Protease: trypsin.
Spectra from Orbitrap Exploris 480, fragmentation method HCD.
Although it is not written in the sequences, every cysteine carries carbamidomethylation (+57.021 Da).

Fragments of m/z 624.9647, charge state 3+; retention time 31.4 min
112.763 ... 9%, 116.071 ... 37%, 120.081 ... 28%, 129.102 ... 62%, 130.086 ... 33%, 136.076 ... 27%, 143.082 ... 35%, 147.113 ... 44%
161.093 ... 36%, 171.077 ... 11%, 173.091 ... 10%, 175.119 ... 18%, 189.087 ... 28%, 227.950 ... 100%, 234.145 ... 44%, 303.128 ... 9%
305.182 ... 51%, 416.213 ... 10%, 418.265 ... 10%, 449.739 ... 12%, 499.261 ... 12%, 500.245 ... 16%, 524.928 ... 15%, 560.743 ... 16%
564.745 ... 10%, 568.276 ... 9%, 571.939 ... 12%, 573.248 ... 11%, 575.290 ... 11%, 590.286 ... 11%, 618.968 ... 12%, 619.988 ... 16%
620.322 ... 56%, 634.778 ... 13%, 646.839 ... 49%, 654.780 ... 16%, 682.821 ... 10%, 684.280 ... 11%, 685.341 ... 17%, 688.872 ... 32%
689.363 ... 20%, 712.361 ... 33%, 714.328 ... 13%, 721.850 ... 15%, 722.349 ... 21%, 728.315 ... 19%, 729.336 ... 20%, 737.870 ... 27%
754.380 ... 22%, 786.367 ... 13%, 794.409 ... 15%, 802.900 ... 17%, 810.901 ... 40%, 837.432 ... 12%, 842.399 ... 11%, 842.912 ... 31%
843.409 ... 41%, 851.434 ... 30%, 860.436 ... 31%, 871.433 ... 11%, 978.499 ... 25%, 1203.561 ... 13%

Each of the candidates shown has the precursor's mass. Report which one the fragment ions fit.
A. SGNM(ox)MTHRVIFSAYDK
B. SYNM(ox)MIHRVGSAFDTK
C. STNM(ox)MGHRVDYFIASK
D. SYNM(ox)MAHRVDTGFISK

Answer: C

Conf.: 95%
Identified fragments:
120.081,imm. F
129.102,y1-H2O
130.086,y1-NH3
136.076,imm. Y
147.113,y1
161.093,a2
171.077,b2-H2O
189.087,b2
234.145,y2
303.128,b3
305.182,y3
418.265,y4
573.248,b10^2+
618.968,precursor-H2O^3+
646.839,y11^2+
654.780,b11^2+
712.361,y12^2+
728.315,b12^2+
810.901,y14-CH4SO^2+
842.912,y14^2+
843.409,y7